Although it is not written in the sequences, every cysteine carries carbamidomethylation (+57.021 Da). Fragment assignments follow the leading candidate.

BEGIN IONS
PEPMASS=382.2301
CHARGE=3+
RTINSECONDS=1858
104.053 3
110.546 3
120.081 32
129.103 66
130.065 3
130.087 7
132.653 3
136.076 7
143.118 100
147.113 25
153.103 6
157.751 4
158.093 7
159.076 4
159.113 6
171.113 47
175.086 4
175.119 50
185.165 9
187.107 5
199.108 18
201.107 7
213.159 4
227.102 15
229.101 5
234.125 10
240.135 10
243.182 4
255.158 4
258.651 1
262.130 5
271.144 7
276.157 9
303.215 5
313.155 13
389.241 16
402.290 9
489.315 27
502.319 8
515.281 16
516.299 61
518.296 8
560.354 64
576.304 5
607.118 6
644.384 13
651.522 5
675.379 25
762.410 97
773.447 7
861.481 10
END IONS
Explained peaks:
  143.118 a2
  153.103 b2-H2O
  158.093 y1-NH3
  159.076 AS internal
  159.113 VS-CO internal
  171.113 b2
  175.119 y1
  185.165 LV-CO internal
  187.107 VS internal
  213.159 LV internal
  303.215 y2
  402.290 y3
  489.315 y4
  516.299 y10²⁺
  560.354 y5
  675.379 y6
  762.410 y7
  861.481 y8
What it could be:
1) LGLVSDASVKR	near certain
Modifications: none | Formula: C49H89N15O16 | Monoisotopic mass: 1143.6612 Da | Bond coverage: 10 of 10 | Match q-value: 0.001

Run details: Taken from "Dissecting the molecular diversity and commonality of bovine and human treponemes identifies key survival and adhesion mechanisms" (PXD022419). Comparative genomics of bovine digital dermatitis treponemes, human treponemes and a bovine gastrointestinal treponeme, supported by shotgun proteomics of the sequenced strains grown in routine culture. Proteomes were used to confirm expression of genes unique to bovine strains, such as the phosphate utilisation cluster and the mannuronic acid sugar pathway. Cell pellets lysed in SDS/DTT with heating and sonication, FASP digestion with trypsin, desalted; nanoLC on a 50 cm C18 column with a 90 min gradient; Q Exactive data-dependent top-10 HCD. Recorded for this sample: material: cell pellet. The proteins had been digested by trypsin. MS instrument: Q Exactive.